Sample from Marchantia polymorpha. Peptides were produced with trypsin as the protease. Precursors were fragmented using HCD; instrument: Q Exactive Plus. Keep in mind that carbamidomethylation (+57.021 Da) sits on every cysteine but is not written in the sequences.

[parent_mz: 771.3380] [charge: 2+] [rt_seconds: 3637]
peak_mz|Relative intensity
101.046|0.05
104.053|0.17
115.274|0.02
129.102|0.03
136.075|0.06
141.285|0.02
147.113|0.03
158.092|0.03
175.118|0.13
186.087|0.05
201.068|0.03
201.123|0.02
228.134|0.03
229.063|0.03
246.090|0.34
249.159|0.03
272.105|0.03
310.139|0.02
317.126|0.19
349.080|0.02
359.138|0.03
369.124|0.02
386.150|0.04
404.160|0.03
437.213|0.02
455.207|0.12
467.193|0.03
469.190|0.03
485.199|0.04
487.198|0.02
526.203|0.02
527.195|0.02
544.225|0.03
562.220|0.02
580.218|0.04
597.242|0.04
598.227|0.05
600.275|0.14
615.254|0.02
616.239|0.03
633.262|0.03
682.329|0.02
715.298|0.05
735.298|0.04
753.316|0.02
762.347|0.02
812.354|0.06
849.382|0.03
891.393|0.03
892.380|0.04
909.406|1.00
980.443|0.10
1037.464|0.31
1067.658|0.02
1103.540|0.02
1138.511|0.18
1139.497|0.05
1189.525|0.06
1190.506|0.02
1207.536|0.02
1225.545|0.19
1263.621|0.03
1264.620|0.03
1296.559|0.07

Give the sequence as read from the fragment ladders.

The precursor m/z of 771.3380 at charge 2+ translates to a neutral mass of 1540.661 Da.

y series, reading in from the C-terminus, initial value water plus a proton (19.018):
y1 175.118: +156.100 = R
y3 437.213: +262.095 = a gap, perhaps D + F, or M + M
y4 600.275: +163.062 = Y
y5 715.298: +115.023 = D
y6 812.354: +97.056 = P
y7 909.406: +97.052 = P
y8 980.443: +71.037 = A
y9 1037.464: +57.021 = G
y10 1138.511: +101.047 = T
y11 1225.545: +87.034 = S
Taking the last y ion from MH+ leaves 316.12 = a gap, perhaps C(+57.02) + R

b series, N-terminal residue first, counted from a proton (1.007):
b2 246.090: +245.083 = a gap, perhaps M + N
b3 317.126: +71.036 = A
b4 404.160: +87.034 = S
b(n) 633.262: +229.102 = a gap, perhaps Q + T

So far the sequence reads [245.083]ASTGAPPDY[262.095]R, with masses in place of the unread parts.

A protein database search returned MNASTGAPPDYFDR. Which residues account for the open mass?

Gap 245.083 -> MN (245.083)
Gap 262.095 -> FD (262.095)
The peptide's calculated mass is 1540.662 Da.

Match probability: 99%
Assigned peaks: y1 (175.12), y3 (437.21), y4 (600.28), y5 (715.30), y6 (812.35), y7 (909.41), y7(2+) (455.21), y8 (980.44), y9 (1037.46), y10 (1138.51), y11 (1225.55), b2 (246.09), b3 (317.13), b4 (404.16), b7 (633.26), y1-NH3 (158.09), y7-H2O (891.39), y7-NH3 (892.38), y11-H2O (1207.54), b2-NH3 (229.06), b4-H2O (386.15), b5-H2O (487.20), b7-H2O (615.25), b7-NH3 (616.24), int(NA) (186.09), int(PPD) (310.14), int(PPDYFD) (735.30), M immonium (104.05), Y immonium (136.08)